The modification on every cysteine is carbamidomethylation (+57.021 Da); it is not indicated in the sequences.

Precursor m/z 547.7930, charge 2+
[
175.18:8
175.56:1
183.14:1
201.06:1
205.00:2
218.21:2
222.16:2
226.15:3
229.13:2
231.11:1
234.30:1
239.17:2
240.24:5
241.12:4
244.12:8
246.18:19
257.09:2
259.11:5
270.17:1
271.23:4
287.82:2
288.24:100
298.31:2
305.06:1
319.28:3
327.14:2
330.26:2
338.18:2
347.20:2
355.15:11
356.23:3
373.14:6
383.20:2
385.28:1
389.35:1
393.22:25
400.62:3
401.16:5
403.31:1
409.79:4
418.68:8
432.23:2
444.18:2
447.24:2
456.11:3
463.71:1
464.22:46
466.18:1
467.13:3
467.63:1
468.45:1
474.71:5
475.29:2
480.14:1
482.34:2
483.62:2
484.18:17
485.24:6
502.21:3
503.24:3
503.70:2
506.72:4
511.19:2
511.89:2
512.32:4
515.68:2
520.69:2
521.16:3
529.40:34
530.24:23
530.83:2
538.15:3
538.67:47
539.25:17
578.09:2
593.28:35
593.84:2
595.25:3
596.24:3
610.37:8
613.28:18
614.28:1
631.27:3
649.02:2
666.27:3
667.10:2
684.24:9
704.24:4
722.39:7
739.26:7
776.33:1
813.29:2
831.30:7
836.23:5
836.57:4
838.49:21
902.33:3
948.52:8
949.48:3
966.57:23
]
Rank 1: unknown

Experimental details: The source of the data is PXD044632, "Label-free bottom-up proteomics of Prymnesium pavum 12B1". The biological source of the sample is Prymnesium parvum. Conditions of this sample: strain: 12B1; material: lyophilized cell pellet; extract: tryptic peptides (urea/SDS lysate). The proteins were cleaved with trypsin. Spectra were recorded on Orbitrap Fusion using CID fragmentation. Fragment m/z values are accurate only to about 0.5.